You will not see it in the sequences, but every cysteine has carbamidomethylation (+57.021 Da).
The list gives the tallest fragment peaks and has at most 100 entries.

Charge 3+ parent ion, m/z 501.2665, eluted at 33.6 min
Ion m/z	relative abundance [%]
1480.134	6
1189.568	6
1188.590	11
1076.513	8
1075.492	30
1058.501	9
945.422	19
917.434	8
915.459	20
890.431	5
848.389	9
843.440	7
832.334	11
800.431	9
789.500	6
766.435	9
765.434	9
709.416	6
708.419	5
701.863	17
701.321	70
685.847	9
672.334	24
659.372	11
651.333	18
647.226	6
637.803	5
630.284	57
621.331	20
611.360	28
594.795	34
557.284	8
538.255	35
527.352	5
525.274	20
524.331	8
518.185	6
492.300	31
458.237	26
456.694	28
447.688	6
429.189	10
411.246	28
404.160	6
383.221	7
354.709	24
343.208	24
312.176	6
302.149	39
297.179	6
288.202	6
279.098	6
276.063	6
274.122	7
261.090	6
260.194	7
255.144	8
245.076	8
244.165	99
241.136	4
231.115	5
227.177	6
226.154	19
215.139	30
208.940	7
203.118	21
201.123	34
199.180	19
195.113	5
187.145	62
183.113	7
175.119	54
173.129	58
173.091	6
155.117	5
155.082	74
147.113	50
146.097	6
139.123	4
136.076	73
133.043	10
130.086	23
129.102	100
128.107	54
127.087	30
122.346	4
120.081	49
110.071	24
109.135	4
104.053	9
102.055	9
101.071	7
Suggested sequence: VTILCDKFSGHPK, probability 0.99
Theoretical neutral mass: 1500.7759 Da
Precursor mass error: +1.2 ppm
Matched intensity: 40%
Bonds covered: 10 of 12
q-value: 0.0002
Measured neutral mass: 1500.778 Da
Order not fixed by the main ion series: S9-H11
Interpreted peaks: {"110.071": "imm. H", "120.081": "imm. F", "129.102": "y1-H2O", "130.086": "y1-NH3", "133.043": "imm. C(cam)", "147.113": "y1", "173.129": "a2", "183.113": "b2-H2O", "201.123": "b2", "226.154": "y2-H2O", "244.165": "y2", "404.160": "int. CDK", "429.189": "int. FSGH", "458.237": "y8(2+)", "525.274": "y5", "538.255": "y9(2+)", "594.795": "y10(2+)", "651.333": "y11(2+)", "672.334": "y6", "701.863": "y12(2+)", "800.431": "y7", "915.459": "y8", "1075.492": "y9", "1188.590": "y10"}
Another precursor seems to contribute: QEYDEAGPSIVHR, charge 3, m/z 500.91; its peaks: y1 175.119, y2 312.176, y3 411.246, y4 524.331, y5 611.360, y7 765.434

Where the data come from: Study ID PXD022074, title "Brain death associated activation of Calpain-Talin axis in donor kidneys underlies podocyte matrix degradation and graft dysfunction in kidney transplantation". Organism(s): Homo sapiens. Sample details: run type: fraction series; material: kidney cortex biopsy, pooled; fraction: gel slice 15. Digestion protease: trypsin. What were the spectra measured on? Q Exactive HF.